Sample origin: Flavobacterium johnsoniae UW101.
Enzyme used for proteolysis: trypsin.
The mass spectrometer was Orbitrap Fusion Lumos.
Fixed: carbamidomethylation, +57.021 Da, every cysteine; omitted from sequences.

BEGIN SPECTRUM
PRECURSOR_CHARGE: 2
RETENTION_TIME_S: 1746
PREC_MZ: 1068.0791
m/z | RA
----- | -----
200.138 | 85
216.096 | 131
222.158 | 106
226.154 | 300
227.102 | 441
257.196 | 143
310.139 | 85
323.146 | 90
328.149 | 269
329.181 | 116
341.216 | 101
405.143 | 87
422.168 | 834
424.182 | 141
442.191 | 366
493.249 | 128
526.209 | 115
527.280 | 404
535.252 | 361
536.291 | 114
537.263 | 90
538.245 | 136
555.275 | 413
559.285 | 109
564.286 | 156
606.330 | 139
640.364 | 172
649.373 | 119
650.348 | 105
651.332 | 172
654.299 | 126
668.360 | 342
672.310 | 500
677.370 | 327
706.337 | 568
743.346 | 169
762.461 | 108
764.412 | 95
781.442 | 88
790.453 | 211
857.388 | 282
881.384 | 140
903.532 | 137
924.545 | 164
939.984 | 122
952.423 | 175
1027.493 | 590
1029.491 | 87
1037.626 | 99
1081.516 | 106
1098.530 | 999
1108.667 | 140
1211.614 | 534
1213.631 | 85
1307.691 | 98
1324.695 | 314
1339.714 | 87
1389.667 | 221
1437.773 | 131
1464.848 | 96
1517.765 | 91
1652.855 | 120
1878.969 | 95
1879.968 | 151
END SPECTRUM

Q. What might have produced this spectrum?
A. KKPETNLLIAGINAHICDK (prob. 99%)

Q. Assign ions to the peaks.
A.
216.096  internal TN
226.154  internal KP
227.102  internal PE
257.196  b2
310.139  internal PET-H2O
323.146  internal NAH
328.149  internal PET
329.181  internal TNL
341.216  internal NLL
405.143  y3-NH3
422.168  y3
442.191  internal PETN
526.209  internal HICD
535.252  y4
555.275  internal PETNL
654.299  y5-H2O
668.360  internal PETNLL
672.310  y5
743.346  y6
857.388  y7
924.545  b8
939.984  y17^2
1027.493  y9
1037.626  b9
1098.530  y10
1108.667  b10
1211.614  y11
1324.695  y12
1437.773  y13
1652.855  y15
1878.969  y17
1879.968  y17 isotope

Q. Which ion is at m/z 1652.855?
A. Peak m/z 1652.855 -> y15: the last 15 residues (TNLLIAGINAHICDK), charge 1+.

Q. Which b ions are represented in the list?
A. b2, b8, b9 and b10.

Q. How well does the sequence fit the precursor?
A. Taking 1068.0857 as the calculated m/z, the error equals -6.2 ppm.

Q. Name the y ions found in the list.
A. y3, y4, y5, y6, y7, y9, y10, y11, y12, y13, y15 and y17.